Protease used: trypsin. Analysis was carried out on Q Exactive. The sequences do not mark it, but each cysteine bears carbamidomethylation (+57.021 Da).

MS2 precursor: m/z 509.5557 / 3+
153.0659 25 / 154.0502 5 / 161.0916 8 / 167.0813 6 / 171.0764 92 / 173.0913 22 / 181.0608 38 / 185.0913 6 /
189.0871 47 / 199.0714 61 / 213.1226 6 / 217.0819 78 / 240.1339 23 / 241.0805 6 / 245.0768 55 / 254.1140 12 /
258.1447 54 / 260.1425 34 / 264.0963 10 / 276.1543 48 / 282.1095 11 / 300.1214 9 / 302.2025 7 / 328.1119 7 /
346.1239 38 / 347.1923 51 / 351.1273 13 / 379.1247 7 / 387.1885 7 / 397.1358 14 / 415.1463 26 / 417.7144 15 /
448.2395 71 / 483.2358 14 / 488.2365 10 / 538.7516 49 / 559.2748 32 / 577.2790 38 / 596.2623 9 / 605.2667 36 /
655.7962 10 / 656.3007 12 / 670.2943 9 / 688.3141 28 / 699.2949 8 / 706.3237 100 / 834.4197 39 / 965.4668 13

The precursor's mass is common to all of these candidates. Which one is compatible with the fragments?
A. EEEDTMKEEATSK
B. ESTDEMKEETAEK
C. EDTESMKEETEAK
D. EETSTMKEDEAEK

B - ESTDEMKEETAEK.

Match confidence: almost certain
Peaks accounted for: 276.1543 = y(2)+; 347.1923 = y(3)+; 448.2395 = y(4)+; 577.2790 = y(5)+; 706.3237 = y(6)+; 834.4197 = y(7)+; 417.7144 = y(7)++; 965.4668 = y(8)+; 483.2358 = y(8)++; 605.2667 = y(10)++; 655.7962 = y(11)++; 699.2949 = y(12)++; 217.0819 = b(2)+; 258.1447 = y(2)-H2O+; 559.2748 = y(5)-H2O+; 688.3141 = y(6)-H2O+; 538.7516 = y(9)-H2O++; 596.2623 = y(10)-H2O++; 199.0714 = b(2)-H2O+; 300.1214 = b(3)-H2O+; 415.1463 = b(4)-H2O+; 189.0871 = a(2)+; 173.0913 = internal-TA; 245.0768 = internal-DE; 260.1425 = internal-MK; 328.1119 = internal-TDE-H2O; 346.1239 = internal-TDE; 387.1885 = internal-KEE; 488.2365 = internal-KEET; 656.3007 = y(11)++ M+1